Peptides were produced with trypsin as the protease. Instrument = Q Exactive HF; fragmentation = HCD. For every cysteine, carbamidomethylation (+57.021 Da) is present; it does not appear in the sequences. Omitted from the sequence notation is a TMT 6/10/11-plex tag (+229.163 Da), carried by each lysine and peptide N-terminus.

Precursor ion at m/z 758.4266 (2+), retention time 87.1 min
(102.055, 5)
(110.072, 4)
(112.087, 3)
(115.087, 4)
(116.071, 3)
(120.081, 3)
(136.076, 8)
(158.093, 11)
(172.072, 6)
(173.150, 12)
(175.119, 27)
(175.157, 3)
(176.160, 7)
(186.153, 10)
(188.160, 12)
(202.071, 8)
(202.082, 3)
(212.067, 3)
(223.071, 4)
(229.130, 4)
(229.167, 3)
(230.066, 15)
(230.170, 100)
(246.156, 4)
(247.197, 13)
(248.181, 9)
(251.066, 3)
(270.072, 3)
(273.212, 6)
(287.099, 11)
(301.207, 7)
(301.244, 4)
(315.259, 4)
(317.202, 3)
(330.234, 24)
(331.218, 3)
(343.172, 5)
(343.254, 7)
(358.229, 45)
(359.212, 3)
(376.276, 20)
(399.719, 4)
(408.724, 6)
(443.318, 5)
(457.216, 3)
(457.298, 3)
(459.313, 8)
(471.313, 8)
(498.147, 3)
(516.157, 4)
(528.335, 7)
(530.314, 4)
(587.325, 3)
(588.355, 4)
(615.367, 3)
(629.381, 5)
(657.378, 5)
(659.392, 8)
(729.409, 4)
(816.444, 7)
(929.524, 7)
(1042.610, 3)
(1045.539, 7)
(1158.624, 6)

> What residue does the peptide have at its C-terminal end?
That is arginine (R).

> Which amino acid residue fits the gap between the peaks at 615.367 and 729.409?
Gap 114.042: asparagine (N), residue mass 114.043.

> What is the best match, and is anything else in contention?
QLGSNSLLNNAR 0.99

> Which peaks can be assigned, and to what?
* 175.12 = y1
* 246.16 = y2
* 587.33 = y5
* 1045.54 = y10
* 1158.62 = y11
* 358.23 = b1
* 471.31 = b2
* 528.34 = b3
* 615.37 = b4
* 729.41 = b5
* 816.44 = b6
* 929.52 = b7
* 1042.61 = b8
* 158.09 = y1-NH3
* 229.13 = y2-NH3
* 343.17 = y3-NH3
* 457.22 = y4-NH3
* 330.23 = a1
* 443.32 = a2
* 112.09 = R-NH3 immonium
* 230.17 = intact tag

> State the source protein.
Small ribosomal subunit protein uS5c (rps5, Q4G352), residues 134 to 145.

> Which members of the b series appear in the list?
b1, b2, b3, b4, b5, b6, b7 and b8.

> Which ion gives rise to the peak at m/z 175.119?
m/z 175.119: y1, the last residue (R), charge 1+.

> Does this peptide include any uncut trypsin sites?
Missed cleavages: none.